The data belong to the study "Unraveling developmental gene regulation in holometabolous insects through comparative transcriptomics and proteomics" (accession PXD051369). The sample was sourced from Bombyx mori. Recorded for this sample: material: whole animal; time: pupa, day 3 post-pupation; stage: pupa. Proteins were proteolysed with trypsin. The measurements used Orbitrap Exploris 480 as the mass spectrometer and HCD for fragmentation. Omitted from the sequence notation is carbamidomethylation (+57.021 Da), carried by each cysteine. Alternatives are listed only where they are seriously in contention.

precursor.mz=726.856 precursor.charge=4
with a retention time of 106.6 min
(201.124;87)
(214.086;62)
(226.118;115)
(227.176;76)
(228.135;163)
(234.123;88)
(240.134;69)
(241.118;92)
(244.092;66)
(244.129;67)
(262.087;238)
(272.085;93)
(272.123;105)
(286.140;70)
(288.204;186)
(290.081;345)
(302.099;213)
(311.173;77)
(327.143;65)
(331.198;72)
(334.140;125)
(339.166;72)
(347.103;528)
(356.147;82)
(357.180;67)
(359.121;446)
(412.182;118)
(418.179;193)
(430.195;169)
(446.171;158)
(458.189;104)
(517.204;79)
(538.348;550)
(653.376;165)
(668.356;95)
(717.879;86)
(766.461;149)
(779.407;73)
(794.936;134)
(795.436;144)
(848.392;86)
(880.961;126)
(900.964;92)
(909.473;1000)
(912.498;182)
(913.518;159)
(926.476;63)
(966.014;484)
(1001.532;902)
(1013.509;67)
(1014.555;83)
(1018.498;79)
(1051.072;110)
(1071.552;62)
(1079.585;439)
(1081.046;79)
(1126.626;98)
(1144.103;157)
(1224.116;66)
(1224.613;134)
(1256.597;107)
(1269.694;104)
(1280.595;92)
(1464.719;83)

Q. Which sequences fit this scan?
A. DADGVCEGVAIGGDRYPGTTFIDHLLR [firm]

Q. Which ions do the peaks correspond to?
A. 288.204 [y2], 538.348 [y4], 653.376 [y5], 766.461 [y6], 1269.694 [y11], 794.936 [y13²⁺], 880.961 [y15²⁺], 909.473 [y16²⁺], 966.014 [y17²⁺], 1001.532 [y18²⁺], 1051.072 [y19²⁺], 1079.585 [y20²⁺], 1144.103 [y21²⁺], 1224.116 [y22²⁺], 302.099 [b3], 359.121 [b4], 458.189 [b5], 900.964 [y16-NH3²⁺], 430.195 [a5], 227.176 [int LL], 228.135 [int GVA], 244.092 [int ADG], 262.087 [int CE-CO], 272.123 [int DGV], 286.140 [int EGV], 290.081 [int CE], 347.103 [int CEG], 357.180 [int EGVA], 446.171 [int GVCE], 795.436 [y13²⁺ 13C], 1224.613 [y22²⁺ 13C]

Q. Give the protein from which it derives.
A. ATP-citrate synthase (A0A8R2R5N8), residues 666 to 692.

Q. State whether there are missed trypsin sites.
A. 1 left uncut: after R15.